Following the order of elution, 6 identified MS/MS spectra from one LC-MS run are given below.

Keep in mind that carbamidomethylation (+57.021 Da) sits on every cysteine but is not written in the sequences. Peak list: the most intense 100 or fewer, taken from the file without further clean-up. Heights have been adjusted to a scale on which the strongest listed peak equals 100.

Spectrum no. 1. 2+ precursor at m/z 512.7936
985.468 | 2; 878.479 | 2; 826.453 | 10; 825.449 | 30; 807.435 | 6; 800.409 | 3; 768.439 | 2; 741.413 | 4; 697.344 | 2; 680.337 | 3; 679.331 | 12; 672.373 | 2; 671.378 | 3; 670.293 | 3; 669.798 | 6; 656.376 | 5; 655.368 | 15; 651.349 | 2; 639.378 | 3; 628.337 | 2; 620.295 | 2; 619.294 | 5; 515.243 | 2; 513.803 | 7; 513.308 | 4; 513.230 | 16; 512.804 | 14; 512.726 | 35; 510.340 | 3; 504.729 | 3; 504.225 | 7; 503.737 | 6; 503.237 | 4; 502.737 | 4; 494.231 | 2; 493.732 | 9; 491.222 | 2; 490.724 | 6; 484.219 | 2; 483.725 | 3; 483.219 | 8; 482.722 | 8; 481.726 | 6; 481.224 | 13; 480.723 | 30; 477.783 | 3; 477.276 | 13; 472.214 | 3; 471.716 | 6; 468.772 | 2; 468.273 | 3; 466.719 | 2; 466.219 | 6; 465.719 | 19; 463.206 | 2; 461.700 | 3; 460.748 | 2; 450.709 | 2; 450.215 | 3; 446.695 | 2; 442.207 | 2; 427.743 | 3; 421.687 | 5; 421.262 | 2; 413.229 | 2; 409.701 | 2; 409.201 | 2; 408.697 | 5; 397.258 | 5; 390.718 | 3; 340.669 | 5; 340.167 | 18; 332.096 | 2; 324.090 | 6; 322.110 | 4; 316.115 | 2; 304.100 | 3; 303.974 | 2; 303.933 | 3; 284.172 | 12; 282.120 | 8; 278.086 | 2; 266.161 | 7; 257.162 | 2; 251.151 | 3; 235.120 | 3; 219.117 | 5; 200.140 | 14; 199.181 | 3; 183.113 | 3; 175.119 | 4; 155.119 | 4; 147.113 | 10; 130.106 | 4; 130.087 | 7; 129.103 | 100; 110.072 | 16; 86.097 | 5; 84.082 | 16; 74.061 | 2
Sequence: AKGEEILHK
Estimated probability: 0.99
Protein match: Nebulin (Neb, A0A571BF58)
Stretches of unproven order: none
Ions assigned:
- imm. K-NH3, 84.082
- imm. L/I, 86.097
- imm. H, 110.072
- y1-H2O, 129.103
- y1-NH3, 130.087
- y1-H2O iso1, 130.106
- y1, 147.113
- b2-NH3, 183.113
- b2, 200.140
- b3, 257.162
- y2-H2O, 266.161
- y2, 284.172
- internal-GEE, 316.115
- y3, 397.258
- y7^2, 413.229
- y8-H2O^2, 468.273
- y8-H2O^2 iso1, 468.772
- y8^2, 477.276
- y4, 510.340
- b5, 515.243
- b6, 628.337
- y5, 639.378
- b7, 741.413
- y6, 768.439
- y7-H2O, 807.435
- y7, 825.449
- y7 iso1, 826.453
- b8, 878.479

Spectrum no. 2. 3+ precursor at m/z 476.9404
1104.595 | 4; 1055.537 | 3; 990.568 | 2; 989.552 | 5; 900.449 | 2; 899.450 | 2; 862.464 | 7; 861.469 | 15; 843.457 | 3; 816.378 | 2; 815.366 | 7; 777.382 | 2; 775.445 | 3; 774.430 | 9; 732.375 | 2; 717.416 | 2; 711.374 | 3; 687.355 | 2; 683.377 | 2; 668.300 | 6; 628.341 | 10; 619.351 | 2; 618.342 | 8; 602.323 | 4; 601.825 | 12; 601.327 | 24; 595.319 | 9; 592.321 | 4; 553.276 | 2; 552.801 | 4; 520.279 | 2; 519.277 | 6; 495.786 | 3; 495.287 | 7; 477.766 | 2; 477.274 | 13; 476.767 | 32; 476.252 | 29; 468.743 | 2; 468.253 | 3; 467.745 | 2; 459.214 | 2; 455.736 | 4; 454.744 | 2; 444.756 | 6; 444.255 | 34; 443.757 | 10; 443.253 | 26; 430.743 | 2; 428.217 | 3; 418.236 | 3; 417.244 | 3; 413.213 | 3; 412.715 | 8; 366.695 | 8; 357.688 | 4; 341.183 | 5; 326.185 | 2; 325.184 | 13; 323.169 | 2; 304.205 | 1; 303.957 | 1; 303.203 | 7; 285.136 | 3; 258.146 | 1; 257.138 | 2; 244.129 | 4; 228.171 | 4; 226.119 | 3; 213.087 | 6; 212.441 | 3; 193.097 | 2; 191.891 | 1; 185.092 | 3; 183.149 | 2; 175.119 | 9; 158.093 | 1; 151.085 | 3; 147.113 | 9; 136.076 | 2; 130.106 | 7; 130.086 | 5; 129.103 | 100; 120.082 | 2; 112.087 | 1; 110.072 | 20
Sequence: VKPDKSGVVTDGVK
Estimated probability: 0.99
Stretches of unproven order: V1-K2
Ions assigned:
- y1-H2O, 129.103
- y1-NH3, 130.086
- y1-H2O iso1, 130.106
- y1, 147.113
- internal-SGV-H2O, 226.119
- b2, 228.171
- internal-SGV, 244.129
- y3, 303.203
- y3 iso1, 304.205
- internal-KPD, 341.183
- y4, 418.236
- internal-PDKS, 428.217
- y10^2, 495.287
- y10^2 iso1, 495.786
- y5, 519.277
- y5 iso1, 520.279
- y11^2, 552.801
- b12^2, 592.321
- y12^2, 601.327
- y12^2 iso1, 601.825
- y12^2 iso2, 602.323
- y6, 618.342
- y6 iso1, 619.351
- y7, 717.416
- y8, 774.430
- y9-H2O, 843.457
- y9, 861.469
- y10, 989.552
- y11, 1104.595

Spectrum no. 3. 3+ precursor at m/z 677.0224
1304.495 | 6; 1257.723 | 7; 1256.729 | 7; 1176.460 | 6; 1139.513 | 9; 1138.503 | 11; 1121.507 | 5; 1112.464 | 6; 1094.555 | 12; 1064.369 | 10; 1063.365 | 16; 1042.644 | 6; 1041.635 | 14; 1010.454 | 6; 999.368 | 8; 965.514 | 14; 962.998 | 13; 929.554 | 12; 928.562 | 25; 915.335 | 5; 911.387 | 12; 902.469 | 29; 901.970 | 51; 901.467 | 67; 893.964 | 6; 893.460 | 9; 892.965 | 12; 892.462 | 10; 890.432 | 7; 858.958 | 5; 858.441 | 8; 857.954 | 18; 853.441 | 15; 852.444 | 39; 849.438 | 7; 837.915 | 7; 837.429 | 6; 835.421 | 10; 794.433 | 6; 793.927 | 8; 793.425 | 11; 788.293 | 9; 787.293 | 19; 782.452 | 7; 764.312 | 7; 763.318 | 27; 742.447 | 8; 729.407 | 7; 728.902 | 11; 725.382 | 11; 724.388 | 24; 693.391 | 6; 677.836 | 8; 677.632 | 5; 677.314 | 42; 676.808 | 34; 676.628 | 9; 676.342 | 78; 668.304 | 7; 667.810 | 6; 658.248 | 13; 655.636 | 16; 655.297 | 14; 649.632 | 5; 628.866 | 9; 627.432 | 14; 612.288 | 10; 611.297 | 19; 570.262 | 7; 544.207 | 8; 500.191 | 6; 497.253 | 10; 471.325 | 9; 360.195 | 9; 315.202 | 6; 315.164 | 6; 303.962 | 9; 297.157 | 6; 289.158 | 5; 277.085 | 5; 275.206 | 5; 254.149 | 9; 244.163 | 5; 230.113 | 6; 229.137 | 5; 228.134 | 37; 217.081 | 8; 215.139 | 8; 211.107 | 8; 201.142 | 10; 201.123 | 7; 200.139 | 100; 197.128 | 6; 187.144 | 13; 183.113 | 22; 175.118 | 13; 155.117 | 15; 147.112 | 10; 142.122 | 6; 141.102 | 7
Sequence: NLSEEAENTISVDRPVKK
Estimated probability: 0.99
Protein match: Calpain-3 (Capn3, Q64691)
Stretches of unproven order: N1-L2, N8-T9, S11-V12, P15-V16
Ions assigned:
- y1, 147.112
- a2, 200.139
- a2 iso1, 201.142
- b2-NH3, 211.107
- b2, 228.134
- b2 iso1, 229.137
- y2, 275.206
- b3-H2O, 297.157
- b3, 315.164
- y4, 471.325
- y5, 627.432
- y11^2, 628.866
- y12^2, 693.391
- y13^2, 728.902
- y13^2 iso1, 729.407
- y6, 742.447
- y14^2, 793.425
- y14^2 iso1, 793.927
- y14^2 iso2, 794.433
- y15-NH3^2, 849.438
- y15^2, 857.954
- y16-H2O^2, 892.462
- y16-H2O^2 iso1, 892.965
- y16-H2O^2 iso2, 893.460
- y16-H2O^2 iso3, 893.964
- y16^2, 901.467
- y16^2 iso1, 901.970
- y16^2 iso2, 902.469
- y8, 928.562
- y9, 1041.635
- y9 iso1, 1042.644
- y11, 1256.729
- y11 iso1, 1257.723

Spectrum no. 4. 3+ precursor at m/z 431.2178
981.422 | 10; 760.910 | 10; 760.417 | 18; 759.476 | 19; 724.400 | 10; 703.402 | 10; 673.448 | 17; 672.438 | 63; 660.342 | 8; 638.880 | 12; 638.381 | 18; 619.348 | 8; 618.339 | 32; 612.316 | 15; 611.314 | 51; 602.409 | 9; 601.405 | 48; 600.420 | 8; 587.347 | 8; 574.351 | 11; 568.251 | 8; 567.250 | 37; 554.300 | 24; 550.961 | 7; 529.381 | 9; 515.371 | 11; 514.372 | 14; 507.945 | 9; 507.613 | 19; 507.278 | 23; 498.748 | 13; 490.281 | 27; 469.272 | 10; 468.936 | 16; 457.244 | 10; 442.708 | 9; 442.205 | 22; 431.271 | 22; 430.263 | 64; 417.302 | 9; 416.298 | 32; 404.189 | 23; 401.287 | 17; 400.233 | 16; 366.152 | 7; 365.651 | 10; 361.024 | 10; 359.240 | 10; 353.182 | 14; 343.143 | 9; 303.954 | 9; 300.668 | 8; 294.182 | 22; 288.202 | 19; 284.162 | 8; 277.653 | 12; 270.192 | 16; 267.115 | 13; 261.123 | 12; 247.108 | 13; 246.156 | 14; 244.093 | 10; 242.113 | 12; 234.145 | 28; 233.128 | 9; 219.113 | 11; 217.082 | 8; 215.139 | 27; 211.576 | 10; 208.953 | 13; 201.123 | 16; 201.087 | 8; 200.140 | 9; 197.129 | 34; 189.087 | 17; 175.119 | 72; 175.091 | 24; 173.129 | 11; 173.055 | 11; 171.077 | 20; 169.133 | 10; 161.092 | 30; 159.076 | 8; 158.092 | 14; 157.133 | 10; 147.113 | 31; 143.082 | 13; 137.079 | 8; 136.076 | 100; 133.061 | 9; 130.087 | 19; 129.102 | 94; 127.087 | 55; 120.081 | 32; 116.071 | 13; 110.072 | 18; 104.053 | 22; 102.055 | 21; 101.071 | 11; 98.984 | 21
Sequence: YMKEVSPYFK
Estimated probability: 0.99
Protein match: Alpha-1-syntrophin (Snta1, Q61234)
Stretches of unproven order: Y1-S6
Ions assigned:
- imm. E, 102.055
- imm. M, 104.053
- imm. F, 120.081
- y1-H2O, 129.102
- y1-NH3, 130.087
- imm. Y, 136.076
- imm. Y iso1, 137.079
- y1, 147.113
- a2, 267.115
- y4^2, 277.653
- y2, 294.182
- y3, 457.244
- y4, 554.300
Likely co-fragmented peptide: TSASIILR, charge 2, m/z 430.76; its peaks: y1 175.119, b2 189.087, y2 288.202, y3 401.287, y4 514.372, y5 601.405, y6 672.438, y7 759.476

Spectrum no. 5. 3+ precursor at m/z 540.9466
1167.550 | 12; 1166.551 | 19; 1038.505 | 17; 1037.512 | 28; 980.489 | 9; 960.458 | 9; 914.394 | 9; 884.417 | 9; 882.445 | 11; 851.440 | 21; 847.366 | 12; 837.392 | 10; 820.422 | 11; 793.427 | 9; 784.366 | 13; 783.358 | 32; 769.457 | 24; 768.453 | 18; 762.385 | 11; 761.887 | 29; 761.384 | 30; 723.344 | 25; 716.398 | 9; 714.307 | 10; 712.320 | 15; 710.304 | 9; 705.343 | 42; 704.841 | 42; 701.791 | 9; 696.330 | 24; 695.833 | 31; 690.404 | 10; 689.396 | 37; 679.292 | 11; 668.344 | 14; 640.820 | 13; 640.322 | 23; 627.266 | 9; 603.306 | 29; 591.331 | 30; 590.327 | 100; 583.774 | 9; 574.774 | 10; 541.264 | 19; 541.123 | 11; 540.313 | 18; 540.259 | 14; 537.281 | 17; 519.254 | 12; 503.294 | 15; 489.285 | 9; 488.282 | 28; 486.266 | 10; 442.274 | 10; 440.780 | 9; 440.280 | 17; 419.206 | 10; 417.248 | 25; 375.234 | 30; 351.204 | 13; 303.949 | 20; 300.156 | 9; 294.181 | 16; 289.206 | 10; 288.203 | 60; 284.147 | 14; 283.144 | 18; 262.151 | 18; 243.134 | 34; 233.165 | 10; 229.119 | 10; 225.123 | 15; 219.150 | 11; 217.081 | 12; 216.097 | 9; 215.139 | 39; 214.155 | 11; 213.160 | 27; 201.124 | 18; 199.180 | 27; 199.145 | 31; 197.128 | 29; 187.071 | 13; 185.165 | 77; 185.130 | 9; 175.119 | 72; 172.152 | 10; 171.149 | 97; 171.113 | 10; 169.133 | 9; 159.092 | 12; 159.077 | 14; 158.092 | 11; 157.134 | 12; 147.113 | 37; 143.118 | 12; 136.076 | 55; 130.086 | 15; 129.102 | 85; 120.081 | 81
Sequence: VLELEGEKGEWGFK
Estimated probability: 0.99
Protein match: COP9 signalosome complex subunit 2 (Cops2, P61202)
Stretches of unproven order: G9-E10
Ions assigned:
- imm. F, 120.081
- y1-H2O, 129.102
- y1-NH3, 130.086
- y1, 147.113
- imm. W, 159.092
- a2, 185.165
- b2, 213.160
- y2, 294.181
- internal-LEG, 300.156
- y3, 351.204
- y9^2, 519.254
- y4, 537.281
- y10-H2O^2, 574.774
- y10^2, 583.774
- y11^2, 640.322
- y11^2 iso1, 640.820
- y12-H2O^2, 695.833
- y12-H2O^2 iso1, 696.330
- y12^2, 704.841
- y6-H2O, 705.343
- y6, 723.344
- y13^2, 761.384
- y13^2 iso1, 761.887
- y13^2 iso2, 762.385
- y7, 851.440
- y8, 980.489
- y9, 1037.512
- y10, 1166.551
- y10 iso1, 1167.550

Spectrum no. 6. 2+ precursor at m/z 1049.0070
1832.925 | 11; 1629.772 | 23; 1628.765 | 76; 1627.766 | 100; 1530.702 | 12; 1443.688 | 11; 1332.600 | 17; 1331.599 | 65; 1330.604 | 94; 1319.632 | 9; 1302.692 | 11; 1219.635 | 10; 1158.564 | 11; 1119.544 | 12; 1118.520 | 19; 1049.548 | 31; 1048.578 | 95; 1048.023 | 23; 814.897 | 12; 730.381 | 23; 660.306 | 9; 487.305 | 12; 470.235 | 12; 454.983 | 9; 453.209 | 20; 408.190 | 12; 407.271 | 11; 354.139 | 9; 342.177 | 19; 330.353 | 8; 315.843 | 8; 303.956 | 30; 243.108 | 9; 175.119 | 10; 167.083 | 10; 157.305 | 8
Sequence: VGNAQPSLPDCLDAGDLAQR
Estimated probability: 0.90
Protein match: EH domain-binding protein 1-like protein 1 (Ehbp1l1, Q99MS7)
Stretches of unproven order: V1-A4, P9-D10, C11-D13, A14-Q19
Ions assigned:
- y1, 175.119
- internal-GNA, 243.108
- b4, 342.177
- b5-NH3, 453.209
- b5, 470.235
- y7, 730.381
- y10, 1118.520
- y12, 1330.604
- y12 iso1, 1331.599
- y12 iso2, 1332.600
- y13, 1443.688
- y14, 1530.702
- y15, 1627.766
- y15 iso1, 1628.765
- y15 iso2, 1629.772

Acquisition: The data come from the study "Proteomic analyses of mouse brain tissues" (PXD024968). Organism: Mus musculus. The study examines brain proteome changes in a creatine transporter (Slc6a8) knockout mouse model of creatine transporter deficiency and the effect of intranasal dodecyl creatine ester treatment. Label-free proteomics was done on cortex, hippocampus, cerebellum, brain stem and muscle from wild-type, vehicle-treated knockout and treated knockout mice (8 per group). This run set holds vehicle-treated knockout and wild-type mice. The sample was digested using trypsin. Instrument: Q Exactive HF (fragmentation by HCD).